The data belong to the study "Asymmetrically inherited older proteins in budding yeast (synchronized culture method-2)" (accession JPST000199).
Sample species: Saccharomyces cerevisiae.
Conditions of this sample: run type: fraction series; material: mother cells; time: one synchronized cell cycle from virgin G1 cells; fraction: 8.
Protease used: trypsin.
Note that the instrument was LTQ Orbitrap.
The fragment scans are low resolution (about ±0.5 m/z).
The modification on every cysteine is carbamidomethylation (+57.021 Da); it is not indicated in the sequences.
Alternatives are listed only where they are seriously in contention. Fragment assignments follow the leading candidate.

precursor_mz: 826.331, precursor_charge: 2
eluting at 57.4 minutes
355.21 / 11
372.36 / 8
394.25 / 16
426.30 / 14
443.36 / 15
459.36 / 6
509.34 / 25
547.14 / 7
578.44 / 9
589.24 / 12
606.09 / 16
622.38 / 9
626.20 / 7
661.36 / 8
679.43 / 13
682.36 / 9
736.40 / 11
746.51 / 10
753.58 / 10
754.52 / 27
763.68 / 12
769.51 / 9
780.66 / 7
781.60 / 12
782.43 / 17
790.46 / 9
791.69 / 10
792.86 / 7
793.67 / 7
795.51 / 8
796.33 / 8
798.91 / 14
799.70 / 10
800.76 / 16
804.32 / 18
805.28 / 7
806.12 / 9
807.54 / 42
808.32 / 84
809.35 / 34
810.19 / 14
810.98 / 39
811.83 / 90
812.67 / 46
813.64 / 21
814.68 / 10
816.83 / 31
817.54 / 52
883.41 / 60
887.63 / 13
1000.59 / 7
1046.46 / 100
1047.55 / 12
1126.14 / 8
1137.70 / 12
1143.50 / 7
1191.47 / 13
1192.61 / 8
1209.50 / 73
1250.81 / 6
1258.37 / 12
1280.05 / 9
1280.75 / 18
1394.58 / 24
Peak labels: 394.25: y3 +CSK, 509.34: y4 +D, 622.38: y5 +I, 782.43: y6 +C, 883.41: y7 +T, 1046.46: y8 +Y, 1209.50: y9 +Y, 1280.75: y10 +A, 1394.58: y11 +N, 746.51: y12++ +P, 372.36: b3 +CPN, 443.36: b4 +A, 606.09: b5 +Y, 769.51: b6 +Y, 1143.50: b9 +TCI, 1258.37: b10 +D, 1191.47: y9-H2O, 355.21: b3-NH3, 426.30: b4-NH3, 589.24: b5-NH3, 578.44: a5, 817.54: prec-H2O++, 1047.55: y8 isotope, 1192.61: y9-H2O isotope
Leading candidate: CPNAYYTCIDCSK (confidence 99%)
PTMs: only the fixed ones
Share of listed intensity explained: 43%
Bonds covered: 10 of 12
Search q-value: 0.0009
Protein: UPF0743 protein YCR087C-A (YCR087C-A, P37263)
Position in protein: 25-37
Species: Saccharomyces cerevisiae
Residues the ladder does not order: C11-K13